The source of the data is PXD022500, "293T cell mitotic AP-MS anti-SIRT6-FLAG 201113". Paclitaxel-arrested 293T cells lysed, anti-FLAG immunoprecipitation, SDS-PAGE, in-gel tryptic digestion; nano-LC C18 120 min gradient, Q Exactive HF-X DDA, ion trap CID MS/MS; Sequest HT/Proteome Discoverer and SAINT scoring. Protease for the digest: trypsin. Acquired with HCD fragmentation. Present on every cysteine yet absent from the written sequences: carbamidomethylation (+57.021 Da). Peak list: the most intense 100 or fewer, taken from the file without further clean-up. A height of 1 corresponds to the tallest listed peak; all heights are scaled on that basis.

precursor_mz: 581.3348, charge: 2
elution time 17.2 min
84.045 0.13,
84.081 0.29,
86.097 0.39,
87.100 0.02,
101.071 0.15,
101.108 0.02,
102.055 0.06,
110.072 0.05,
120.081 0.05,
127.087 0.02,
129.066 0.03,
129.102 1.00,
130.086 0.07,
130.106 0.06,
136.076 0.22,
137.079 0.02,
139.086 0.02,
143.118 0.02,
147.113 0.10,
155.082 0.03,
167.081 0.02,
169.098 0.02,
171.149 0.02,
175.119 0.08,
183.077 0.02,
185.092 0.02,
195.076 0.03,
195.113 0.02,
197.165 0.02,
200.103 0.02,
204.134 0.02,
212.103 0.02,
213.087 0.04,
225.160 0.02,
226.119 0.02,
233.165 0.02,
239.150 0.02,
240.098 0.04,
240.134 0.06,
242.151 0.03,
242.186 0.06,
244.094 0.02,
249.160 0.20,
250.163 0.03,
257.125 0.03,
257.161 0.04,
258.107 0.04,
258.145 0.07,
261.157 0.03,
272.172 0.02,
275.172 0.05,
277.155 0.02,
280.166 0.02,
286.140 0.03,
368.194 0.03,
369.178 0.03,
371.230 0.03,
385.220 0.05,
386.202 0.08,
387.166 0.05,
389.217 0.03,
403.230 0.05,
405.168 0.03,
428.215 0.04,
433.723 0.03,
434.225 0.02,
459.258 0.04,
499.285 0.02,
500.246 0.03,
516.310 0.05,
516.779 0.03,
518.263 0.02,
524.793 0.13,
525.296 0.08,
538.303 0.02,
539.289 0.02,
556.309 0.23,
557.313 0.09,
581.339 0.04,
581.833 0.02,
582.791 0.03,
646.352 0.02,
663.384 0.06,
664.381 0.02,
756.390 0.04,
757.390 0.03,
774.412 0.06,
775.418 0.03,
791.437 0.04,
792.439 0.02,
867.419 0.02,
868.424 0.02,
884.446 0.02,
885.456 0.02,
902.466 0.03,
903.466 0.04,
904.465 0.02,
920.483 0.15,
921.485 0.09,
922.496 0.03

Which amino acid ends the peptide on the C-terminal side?
K, that is, lysine.

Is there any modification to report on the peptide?
None to report.

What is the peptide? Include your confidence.
IKEQFLQQK
Assignment confidence: very strong
Other possibilities: none

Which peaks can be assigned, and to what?
84.05 E-18 immonium
84.08 K-17 immonium
86.10 L/I immonium
87.10 L/I immonium 13C
101.07 Q immonium
101.11 K immonium
102.06 E immonium
120.08 F immonium
129.10 y1-18
130.09 y1-17
130.11 y1-18 13C
147.11 y1
225.16 b2-17
242.19 b2
257.16 y2-18
258.15 y2-17
275.17 y2
371.23 b3
385.22 y3-18
386.20 y3-17
389.22 internal QFL
403.23 y3
499.29 b4
516.31 y4
518.26 internal EQFL
524.79 y8^2
525.30 y8^2 13C
581.34 precursor^2
646.35 b5
663.38 y5
664.38 y5 13C
774.41 y6-17
775.42 y6-17 13C
791.44 y6
792.44 y6 13C
902.47 y7-18
903.47 y7-17
904.47 y7-17 13C
920.48 y7
921.49 y7 13C
922.50 y7 13C2

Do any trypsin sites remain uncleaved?
The enzyme failed to cut after K2, giving a count of 1.